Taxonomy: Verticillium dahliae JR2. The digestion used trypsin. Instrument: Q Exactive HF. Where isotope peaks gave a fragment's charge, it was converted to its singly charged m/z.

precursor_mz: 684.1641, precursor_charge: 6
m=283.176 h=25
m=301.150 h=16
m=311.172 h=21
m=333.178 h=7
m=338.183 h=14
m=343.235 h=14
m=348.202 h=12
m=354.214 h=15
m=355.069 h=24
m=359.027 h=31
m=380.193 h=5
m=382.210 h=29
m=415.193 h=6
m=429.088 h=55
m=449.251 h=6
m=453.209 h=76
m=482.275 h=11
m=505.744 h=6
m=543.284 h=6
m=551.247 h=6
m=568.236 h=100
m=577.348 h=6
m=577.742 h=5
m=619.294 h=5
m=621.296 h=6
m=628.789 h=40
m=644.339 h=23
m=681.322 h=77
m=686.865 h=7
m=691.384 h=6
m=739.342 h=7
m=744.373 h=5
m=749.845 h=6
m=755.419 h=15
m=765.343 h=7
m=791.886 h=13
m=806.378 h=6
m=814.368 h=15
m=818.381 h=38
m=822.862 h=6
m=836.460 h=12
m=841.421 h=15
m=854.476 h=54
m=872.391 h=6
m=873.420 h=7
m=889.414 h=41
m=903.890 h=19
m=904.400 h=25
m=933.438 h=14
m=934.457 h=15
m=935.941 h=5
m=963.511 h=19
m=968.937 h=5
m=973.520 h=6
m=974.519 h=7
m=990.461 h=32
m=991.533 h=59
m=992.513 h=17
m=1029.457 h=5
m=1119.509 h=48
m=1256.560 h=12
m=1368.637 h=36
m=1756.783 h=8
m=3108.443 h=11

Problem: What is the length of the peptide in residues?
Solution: Peptide length = 36 residues.

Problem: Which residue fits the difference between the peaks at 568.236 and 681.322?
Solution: gap=113.086; residue=leucine or isoleucine (L/I); residue mass=113.084

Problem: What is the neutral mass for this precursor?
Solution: The m/z less the proton mass (1.00728), all multiplied by 6, is 4098.941 Da.

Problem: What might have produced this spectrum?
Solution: SNVNKTPLHPGGVAPHQEHTELEEELHETAHIDYDR (almost certain)

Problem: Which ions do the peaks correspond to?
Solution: 301.150 (b3+); 311.172 (int(PGGV)); 348.202 (int(PLH)); 380.193 (int(ELH)); 382.210 (int(PGGVA)); 415.193 (b4+); 449.251 (int(TPLH)); 453.209 (y3+); 543.284 (b5+); 551.247 (y9-H2O++); 568.236 (y4+); 628.789 (y10++); 644.339 (b6+); 681.322 (y5+); 686.865 (b14++); 744.373 (b21+++); 749.845 (y12++); 814.368 (y13++); 818.381 (y6+); 836.460 (b8-H2O+); 854.476 (b8+); 872.391 (y7-NH3+); 889.414 (y7+); 973.520 (b9-H2O+); 974.519 (b9-NH3+); 990.461 (y8+); 991.533 (b9+); 1119.509 (y9+); 1256.560 (y10+); 1756.783 (y14+)

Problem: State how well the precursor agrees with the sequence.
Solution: Theory gives m/z 684.1643; the error is then -0.3 ppm.

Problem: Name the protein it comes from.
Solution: Phosphoenolpyruvate carboxykinase (ATP) (VDGE_07446, A0A444RQC2), residues 38 to 73 (other genes whose proteins hold it: 1).